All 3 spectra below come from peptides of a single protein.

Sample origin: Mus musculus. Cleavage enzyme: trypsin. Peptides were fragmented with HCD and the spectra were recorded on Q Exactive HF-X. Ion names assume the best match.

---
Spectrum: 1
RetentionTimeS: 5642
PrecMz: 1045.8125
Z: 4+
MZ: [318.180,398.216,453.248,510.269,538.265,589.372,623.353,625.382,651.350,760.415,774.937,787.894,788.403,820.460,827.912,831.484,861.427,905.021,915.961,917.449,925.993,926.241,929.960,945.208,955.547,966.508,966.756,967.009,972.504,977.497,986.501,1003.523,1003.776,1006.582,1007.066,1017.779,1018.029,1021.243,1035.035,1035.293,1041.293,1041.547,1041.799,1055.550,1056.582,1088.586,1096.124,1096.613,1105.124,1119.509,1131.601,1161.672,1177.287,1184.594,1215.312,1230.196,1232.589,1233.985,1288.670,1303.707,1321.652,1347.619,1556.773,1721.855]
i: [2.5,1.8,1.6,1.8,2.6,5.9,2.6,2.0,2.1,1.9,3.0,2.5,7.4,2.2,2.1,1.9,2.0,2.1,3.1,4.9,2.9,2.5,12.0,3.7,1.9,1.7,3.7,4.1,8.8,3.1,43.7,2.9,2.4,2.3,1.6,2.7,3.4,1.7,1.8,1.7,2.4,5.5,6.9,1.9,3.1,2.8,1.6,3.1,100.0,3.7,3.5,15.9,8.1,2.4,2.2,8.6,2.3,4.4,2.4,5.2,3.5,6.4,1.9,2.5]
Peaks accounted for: y10^2 (589.372), y14^2 (774.937), y15^2 +I (831.484), y16^2 +F (905.021), y17^2 +T (955.547), y19^2 +TT (1056.582), y20^2 +P (1105.124), y21^2 +L (1161.672), y22^2 +H (1230.196), y22^3 (820.460), y23^2 +F (1303.707), y25^3 +KV (945.208), y27^3 +LD (1021.243), y29^3 +SD (1088.586), y30^3 +E (1131.601), y31^3 +H (1177.287), y33^3 +GL (1233.985), b3 +LGF (318.180), b5 +YG (538.265), b6 +L (651.350), b7 +H (788.403), b8 +E (917.449), b10 +SD (1119.509), b11 +L (1232.589), b12 +D (1347.619), b14^2 +KV (787.894), b15 +F (1721.855), b15^2 (861.427), b16^2 +H (929.960), b17^2 +L (986.501), b18^2 +P (1035.035), y20-H2O^2 (1096.124), y20-NH3^2 (1096.613), b14-H2O (1556.773), b17-H2O^2 (977.497), a5 (510.269), a6 (623.353), a7 (760.415), prec-H2O^4 (1041.293), prec-NH3^4 (1041.547), internal-FHL (398.216), prec-NH3^4+i (1041.799)
First choice: LGFYGLHESDLDKVFHLPTTTFIGGQEPALPLREIIR [confident]

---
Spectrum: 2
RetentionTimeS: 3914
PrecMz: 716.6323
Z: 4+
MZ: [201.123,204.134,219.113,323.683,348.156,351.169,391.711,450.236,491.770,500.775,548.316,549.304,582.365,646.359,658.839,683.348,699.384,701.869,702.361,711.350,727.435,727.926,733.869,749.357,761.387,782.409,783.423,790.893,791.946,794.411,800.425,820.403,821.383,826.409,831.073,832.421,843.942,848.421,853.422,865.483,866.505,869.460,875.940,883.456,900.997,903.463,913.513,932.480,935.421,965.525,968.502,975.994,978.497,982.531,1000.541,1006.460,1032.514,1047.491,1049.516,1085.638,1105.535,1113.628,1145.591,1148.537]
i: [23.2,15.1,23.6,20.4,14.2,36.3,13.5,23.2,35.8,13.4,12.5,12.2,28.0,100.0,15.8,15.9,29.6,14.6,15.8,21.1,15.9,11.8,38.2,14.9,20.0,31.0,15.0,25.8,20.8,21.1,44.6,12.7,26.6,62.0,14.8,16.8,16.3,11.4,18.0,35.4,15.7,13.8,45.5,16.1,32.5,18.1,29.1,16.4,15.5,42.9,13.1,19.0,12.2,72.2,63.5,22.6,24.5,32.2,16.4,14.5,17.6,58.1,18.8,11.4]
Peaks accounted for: y2 +GK (204.134), y3 +M(+15.99) (351.169), y4 +V (450.236), y5 +V (549.304), y6 +P (646.359), y6^2 (323.683), y7 +D (761.387), y8 +A (832.421), y9 +A (903.463), y10 +E (1032.514), y11 +L (1145.591), y14^2 +PSH (733.869), y15^2 +N (790.893), y16^2 +A (826.409), y17^2 +V (875.940), y18^2 +L (932.480), y19^2 +S (975.994), b2 +VT (201.123), b6 (699.384), b7 +T (800.425), b8 +L (913.513), b9 +S (1000.541), b9^2 (500.775), b10 +L (1113.628), y10-CH4SO (968.502), y14-CH4SO^2 (701.869), y16-CH4SO^2 (794.411), y17-CH4SO^2 (843.942), b7-H2O (782.409), b7-H2O^2 (391.711), b9-H2O (982.531), b9-H2O^2 (491.770), b10-H2O^2 (548.316)
First choice: VTDRNITLSLVANPSHLEAADPVVM(+15.99)GK [confident]

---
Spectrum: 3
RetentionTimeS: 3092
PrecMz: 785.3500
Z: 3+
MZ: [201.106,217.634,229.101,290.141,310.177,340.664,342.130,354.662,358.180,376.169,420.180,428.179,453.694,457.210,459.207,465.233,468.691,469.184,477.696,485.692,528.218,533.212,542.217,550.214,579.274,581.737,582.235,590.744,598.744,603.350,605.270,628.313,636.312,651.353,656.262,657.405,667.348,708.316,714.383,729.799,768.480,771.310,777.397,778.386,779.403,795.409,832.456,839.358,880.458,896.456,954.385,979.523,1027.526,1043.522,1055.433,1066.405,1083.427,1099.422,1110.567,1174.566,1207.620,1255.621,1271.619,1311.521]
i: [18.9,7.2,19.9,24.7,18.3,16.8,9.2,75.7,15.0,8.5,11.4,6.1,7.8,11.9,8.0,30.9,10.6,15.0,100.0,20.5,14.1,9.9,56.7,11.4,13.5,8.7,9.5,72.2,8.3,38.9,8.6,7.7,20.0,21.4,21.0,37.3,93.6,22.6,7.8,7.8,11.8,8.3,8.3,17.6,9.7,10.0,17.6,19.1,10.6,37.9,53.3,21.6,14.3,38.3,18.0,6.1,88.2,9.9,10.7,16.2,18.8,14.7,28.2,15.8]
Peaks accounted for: y2 +YK (310.177), y3 +M(+15.99) (457.210), y5 +PL (667.348), y6 +Q (795.409), y7 +T (896.456), y8 +F (1043.522), y9 +M (1174.566), y10 +P (1271.619), y10^2 (636.312), b4 (465.233), b5 +N (579.274), b5^2 (290.141), b6 +E (708.316), b6^2 (354.662), b7 +M (839.358), b7^2 (420.180), b8 +D (954.385), b8^2 (477.696), b9 +E (1083.427), b9^2 (542.217), b10^2 +P (590.744), b11 +M (1311.521), b11^2 (656.262), b12^2 +F (729.799), y5-CH4SO (603.350), y6-NH3 (778.386), y7-CH4SO (832.456), y8-CH4SO (979.523), y9-CH4SO (1110.567), y10-CH4SO (1207.620), b8-H2O^2 (468.691), b8-NH3^2 (469.184), b9-NH3 (1066.405), b9-H2O^2 (533.212), b10-H2O^2 (581.737), b10-NH3^2 (582.235), b13-H2O^2 (771.310), a9 (1055.433), internal-PM-CO (201.106), internal-PM (229.101), internal-DEP (342.130), internal-PLM(+15.99) (358.180), internal-PMF (376.169)
First choice: RNGHNEMDEPMFTQPLM(+15.99)YK [confident]

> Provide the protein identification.
2-oxoglutarate dehydrogenase complex component E1 (Ogdh, Q60597).

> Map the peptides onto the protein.
LGFYGLHESDLDKVFHLPTTTFIGGQEPALPLREIIR (172-208), VTDRNITLSLVANPSHLEAADPVVMGK (361-387), RNGHNEMDEPMFTQPLMYK (510-528).

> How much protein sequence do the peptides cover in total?
That is 83 of 1023 residues, so 8%.